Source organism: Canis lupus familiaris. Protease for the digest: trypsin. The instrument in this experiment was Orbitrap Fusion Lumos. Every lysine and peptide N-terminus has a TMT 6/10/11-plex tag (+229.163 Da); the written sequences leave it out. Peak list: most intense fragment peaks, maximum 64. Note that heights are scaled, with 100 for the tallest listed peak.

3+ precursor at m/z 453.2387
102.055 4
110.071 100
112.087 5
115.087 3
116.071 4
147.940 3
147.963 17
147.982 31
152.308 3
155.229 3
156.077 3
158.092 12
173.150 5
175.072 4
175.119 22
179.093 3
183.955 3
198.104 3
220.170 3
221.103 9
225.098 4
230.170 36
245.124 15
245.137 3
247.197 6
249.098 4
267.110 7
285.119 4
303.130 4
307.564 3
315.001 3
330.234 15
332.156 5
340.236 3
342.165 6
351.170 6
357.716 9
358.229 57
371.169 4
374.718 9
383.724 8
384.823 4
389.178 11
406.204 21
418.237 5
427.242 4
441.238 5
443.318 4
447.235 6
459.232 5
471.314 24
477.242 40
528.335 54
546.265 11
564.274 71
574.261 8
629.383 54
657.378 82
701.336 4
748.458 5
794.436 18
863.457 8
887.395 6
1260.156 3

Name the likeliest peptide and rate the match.
QLGEHSAGSSR - 99%

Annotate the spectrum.
110.07 is imm. H, 657.38 is b4, 564.27 is y6, 358.23 is b1, 528.34 is b3, 629.38 is a4, 477.24 is y5, 230.17 is intact tag, 471.31 is b2, 175.12 is y1, 406.20 is y4, 794.44 is b5, 330.23 is a1, 245.12 is y2-NH3, 158.09 is y1-NH3, 546.27 is y6-H2O, 389.18 is y4-NH3, 863.46 is b6-H2O, 267.11 is int EH, 351.17 is y7++, 887.40 is y9, 342.17 is y7-H2O++, 447.24 is p-H2O+++, 441.24 is b6++, 332.16 is y3-NH3, 112.09 is imm. R-NH3, 459.23 is y5-H2O, 443.32 is a2, 303.13 is int SAGS, 701.34 is y7, 249.10 is int EH-H2O, 175.07 is int SS, 225.10 is int HS, 102.06 is imm. E

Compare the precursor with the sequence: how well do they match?
Compared with the calculated m/z (453.2389), the error amounts to -0.4 ppm.